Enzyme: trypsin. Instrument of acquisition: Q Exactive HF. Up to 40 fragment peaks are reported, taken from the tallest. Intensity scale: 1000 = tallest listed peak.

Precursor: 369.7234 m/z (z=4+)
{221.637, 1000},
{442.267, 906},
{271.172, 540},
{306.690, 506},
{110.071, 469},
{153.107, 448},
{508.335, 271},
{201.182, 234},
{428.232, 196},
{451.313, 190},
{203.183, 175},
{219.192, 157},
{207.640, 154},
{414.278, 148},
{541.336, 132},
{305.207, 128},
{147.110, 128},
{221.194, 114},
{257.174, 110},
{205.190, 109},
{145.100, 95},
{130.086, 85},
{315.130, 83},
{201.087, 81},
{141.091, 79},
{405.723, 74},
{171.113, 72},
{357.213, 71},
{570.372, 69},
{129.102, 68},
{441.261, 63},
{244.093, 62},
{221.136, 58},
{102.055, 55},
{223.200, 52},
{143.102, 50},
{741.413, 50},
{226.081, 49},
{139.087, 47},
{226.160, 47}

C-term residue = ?
Residue: lysine (K).

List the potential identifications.
(itraq8)-HVAENLGK(itraq8), probability 99%

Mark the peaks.
221.637 [b1^2+], 442.267 [b1], 271.172 [b2^2+], 306.690 [b3^2+], 110.071 [imm. H], 508.335 [y2], 428.232 [b5^2+], 451.313 [y1], 414.278 [a1], 541.336 [b2], 305.207 [whole tag], 315.130 [AEN internal], 201.087 [AE internal], 171.113 [VA internal], 102.055 [imm. E], 741.413 [b4], 226.160 [y1^2+]

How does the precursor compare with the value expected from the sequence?
Calculated m/z 369.7252 implies an error of -4.9 ppm.

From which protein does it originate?
Trifunctional enzyme subunit alpha, mitochondrial (A0A8C2S4R9), residues 601 to 608 (other genes whose proteins hold it: 3).